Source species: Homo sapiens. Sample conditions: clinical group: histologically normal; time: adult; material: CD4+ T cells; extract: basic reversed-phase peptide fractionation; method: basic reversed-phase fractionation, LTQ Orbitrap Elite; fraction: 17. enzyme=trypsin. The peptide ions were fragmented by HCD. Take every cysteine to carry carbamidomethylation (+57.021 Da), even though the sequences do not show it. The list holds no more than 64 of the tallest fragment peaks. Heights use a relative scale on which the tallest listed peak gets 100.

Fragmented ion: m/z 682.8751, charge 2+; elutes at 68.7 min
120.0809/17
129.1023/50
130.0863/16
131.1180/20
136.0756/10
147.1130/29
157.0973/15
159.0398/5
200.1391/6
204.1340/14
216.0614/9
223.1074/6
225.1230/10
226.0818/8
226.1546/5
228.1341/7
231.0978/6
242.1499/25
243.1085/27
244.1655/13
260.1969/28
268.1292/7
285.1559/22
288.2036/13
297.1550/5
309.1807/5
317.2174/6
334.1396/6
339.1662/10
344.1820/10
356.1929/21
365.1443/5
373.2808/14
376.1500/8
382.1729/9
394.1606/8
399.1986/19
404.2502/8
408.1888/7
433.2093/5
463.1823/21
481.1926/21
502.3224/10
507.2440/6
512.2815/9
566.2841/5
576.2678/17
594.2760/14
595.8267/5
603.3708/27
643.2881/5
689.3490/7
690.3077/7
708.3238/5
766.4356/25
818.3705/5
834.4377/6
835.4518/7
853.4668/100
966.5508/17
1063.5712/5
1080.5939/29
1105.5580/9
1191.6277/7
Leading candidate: (+43.01)-LQNLSYTEILK
P(correct): 0.99
Other candidates: none
Modified residues: carbamylation on the N-terminus
Formula: C61H101N15O20
Precursor error: +0.7 ppm
Matched intensity: 67%
Taxon: Homo sapiens
Stretches of unproven order: none
Peak annotations: 853.4668 y7 | 129.1023 a1 | 1080.5939 y9 | 147.1130 y1 | 260.1969 y2 | 603.3708 y5 | 243.1085 internal QN | 766.4356 y6 | 285.1559 b2 | 481.1926 internal SYTE | 356.1929 internal QNL | 399.1986 b3 | 966.5508 y8 | 130.0863 y1-17 | 157.0973 b1 | 373.2808 y3 | 344.1820 internal TEI | 502.3224 y4 | 136.0756 Imm-Y | 1105.5580 b9 | 512.2815 b4 | 382.1729 b3-17 | 376.1500 internal YTE-18 | 394.1606 internal YTE | 1191.6277 y10-17 | 228.1341 internal NL | 835.4518 y7-18 | 268.1292 b2-17 | 200.1391 internal NL-28 | 231.0978 internal TE | 507.2440 internal YTEI | 1063.5712 y9-17 | 595.8267 y10-18^2+